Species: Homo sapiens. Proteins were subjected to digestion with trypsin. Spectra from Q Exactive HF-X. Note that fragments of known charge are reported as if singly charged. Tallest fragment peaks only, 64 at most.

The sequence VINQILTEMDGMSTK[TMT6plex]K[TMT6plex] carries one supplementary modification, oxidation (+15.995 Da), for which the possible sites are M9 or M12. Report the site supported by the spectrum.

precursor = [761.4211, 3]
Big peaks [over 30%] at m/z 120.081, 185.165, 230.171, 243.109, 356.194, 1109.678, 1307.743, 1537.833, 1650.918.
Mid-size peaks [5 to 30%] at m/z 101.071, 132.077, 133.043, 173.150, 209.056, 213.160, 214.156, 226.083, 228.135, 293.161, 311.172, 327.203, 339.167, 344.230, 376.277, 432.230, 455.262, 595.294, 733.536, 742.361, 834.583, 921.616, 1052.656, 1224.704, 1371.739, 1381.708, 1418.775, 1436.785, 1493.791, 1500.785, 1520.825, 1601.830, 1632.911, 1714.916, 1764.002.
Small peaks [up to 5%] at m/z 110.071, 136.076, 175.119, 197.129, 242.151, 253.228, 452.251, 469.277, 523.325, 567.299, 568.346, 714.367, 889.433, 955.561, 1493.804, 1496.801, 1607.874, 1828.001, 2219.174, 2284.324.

The modification must be on M9, not on M12, to fit y5 at 1052.656, y6 at 1109.678 and y7 at 1224.704. The peptide is VINQILTEM[Oxidation]DGMSTK[TMT6plex]K[TMT6plex]; the site is M9.

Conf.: 0.99
Ions assigned: 376.277 = y1, 733.536 = y2, 834.583 = y3, 921.616 = y4, 1052.656 = y5, 1109.678 = y6, 1224.704 = y7, 1371.739 = y8, 1500.785 = y9, 1601.830 = y10, 1714.916 = y11, 1828.001 = y12, 213.160 = b2, 327.203 = b3, 455.262 = b4, 568.346 = b5, 1307.743 = y8-CH4SO, 1436.785 = y9-CH4SO, 1537.833 = y10-CH4SO, 1650.918 = y11-CH4SO, 1764.002 = y12-CH4SO, 185.165 = a2, 356.194 = int. INQ, 469.277 = int. INQI, 101.071 = imm. Q, 230.171 = cleaved tag